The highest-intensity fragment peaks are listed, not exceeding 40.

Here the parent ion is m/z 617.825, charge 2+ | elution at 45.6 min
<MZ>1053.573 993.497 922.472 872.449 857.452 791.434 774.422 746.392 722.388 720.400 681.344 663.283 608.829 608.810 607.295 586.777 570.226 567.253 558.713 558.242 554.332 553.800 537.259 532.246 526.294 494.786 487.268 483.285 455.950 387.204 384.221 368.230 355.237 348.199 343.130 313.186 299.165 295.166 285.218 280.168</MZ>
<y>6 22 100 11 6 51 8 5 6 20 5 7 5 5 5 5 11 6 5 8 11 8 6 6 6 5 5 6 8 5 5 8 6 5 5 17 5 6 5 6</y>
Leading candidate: AGLAMATMDIIK [90%]
Formula: C53H95N13O16S2
Calculated mass: 1233.6461 Da
Intensity explained: 53%
From protein: Succinate--CoA ligase [ADP-forming] subunit beta (sucC, B8GYZ1)
Location: 276-287
Neutral mass: 1233.635 Da
Residues the ladder does not order: A1-G2, T7-K12
Fragment matches: {"y8": 922.47, "y7": 791.43, "y9": 993.50, "y6": 720.40, "b4": 313.19, "y10²⁺": 553.80, "precursor-H2O²⁺": 608.83, "internal LAMA": 387.20}

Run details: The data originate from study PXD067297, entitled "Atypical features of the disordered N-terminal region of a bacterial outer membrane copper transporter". Source species: Caulobacter vibrioides NA1000. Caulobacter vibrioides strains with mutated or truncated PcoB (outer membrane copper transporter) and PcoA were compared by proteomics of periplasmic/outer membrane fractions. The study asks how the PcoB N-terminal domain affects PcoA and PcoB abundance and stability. The sample: strain: NA1000; medium: PYE. Proteolytic enzyme: trypsin. The instrument used was timsTOF Pro.